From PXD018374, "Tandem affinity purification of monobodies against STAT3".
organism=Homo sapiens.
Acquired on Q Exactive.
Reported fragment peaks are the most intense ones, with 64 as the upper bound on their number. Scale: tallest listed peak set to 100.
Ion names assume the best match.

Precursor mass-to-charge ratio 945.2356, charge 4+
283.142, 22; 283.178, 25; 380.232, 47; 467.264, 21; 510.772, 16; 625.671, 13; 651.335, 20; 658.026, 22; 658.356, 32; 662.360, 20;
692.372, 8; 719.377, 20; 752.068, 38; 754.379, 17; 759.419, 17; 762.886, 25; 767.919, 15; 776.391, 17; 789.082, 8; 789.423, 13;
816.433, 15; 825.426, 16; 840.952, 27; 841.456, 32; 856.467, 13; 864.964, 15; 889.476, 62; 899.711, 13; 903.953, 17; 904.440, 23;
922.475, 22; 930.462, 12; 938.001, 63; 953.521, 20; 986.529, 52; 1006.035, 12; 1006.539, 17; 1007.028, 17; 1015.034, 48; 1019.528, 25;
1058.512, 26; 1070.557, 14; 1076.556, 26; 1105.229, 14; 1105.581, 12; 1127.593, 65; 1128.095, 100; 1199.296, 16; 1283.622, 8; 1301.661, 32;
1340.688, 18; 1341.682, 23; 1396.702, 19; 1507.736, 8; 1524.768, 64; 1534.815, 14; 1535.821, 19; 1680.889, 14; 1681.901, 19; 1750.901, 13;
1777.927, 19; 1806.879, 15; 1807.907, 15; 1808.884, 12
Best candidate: none found
Observed mass: 3776.913 Da